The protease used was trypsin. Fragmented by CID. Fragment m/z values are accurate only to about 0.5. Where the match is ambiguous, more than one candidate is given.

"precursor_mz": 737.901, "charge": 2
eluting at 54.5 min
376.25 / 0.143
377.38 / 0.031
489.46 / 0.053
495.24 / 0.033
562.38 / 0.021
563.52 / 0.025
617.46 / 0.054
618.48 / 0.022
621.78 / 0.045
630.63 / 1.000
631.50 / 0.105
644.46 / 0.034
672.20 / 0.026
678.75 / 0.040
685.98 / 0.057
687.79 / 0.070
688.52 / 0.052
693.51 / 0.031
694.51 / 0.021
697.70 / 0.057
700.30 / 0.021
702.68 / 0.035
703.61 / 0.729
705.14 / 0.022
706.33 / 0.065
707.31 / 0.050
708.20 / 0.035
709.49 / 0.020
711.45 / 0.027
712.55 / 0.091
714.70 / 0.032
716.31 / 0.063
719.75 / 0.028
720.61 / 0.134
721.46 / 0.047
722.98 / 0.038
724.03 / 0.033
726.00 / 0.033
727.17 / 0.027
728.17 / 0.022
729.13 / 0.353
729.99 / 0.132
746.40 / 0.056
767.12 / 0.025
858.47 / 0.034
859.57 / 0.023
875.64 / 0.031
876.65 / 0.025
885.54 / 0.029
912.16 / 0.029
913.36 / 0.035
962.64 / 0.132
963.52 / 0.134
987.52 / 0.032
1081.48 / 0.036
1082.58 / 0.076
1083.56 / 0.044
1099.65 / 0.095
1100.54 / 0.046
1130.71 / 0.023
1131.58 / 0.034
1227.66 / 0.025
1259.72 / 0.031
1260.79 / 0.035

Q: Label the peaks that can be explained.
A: 376.25: y1; 489.46: y2; 617.46: y3; 746.40: y4; 875.64: y5; 962.64: y6; 1259.72: y9; 630.63: y9++; 1099.65: b10; 495.24: b5-H2O; 711.45: b7-H2O; 712.55: b7-NH3; 1081.48: b10-H2O; 1082.58: b10-NH3; 729.13: prec-H2O++; 377.38: y1 isotope; 618.48: y3 isotope; 1083.56: b10-NH3 isotope; 1100.54: b10 isotope

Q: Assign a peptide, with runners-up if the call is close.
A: {"NTPSISEEQIK(tmt)": "near certain"}

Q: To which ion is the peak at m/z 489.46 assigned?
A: Ion y2 is the peak at m/z 489.46: the last 2 residues (IK), charge 1+.

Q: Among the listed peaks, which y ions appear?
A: y1, y2, y3, y4, y5, y6 and y9.

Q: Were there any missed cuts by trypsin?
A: No.